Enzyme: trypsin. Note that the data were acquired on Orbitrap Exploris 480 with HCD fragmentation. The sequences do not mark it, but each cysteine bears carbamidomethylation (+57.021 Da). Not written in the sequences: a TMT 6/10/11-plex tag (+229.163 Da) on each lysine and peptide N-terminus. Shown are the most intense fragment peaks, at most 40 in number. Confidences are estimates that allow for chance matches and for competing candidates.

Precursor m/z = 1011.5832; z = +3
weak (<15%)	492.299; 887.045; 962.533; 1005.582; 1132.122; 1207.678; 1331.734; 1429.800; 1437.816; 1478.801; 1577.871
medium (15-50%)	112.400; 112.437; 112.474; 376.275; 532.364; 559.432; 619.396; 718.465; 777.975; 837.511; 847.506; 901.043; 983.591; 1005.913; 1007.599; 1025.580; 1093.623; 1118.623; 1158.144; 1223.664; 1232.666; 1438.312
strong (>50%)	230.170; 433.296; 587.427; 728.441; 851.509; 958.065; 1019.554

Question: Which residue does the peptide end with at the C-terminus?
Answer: Lysine (K)

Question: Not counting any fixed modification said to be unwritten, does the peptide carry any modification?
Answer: None to report.

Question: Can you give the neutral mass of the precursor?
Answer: (m/z − 1.00728) × 3 = 3031.728 Da.

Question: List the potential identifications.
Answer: KPSPDKDVFVNVGDEVSVGK (confidence 99%)

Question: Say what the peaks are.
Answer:
587.427	b1
728.441	b7^2
230.170	whole tag
958.065	b11^2
433.296	y2
1019.554	y8
851.509	b9^2
619.396	y4
1005.913	p-NH3^3
1223.664	y19^2
901.043	b10^2
847.506	y6
983.591	b5
777.975	b8^2
1025.580	y15^2
1093.623	b14^2
1007.599	b12^2
1232.666	y10
718.465	y5
532.364	y3
559.432	a1
1158.144	b15^2
376.275	y1
1118.623	y9
1005.582	p-H2O^3
1331.734	y11
1207.678	b16^2
1577.871	y13
962.533	y7
1478.801	y12
492.299	b5^2

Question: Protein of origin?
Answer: Biotin carboxyl carrier protein of acetyl-CoA carboxylase (accB, A0A5R9PQ07, Chryseobacterium indologenes), residues 96 to 115.

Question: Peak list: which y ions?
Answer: y1, y2, y3, y4, y5, y6, y7, y8, y9, y10, y11, y12, y13, y15 and y19.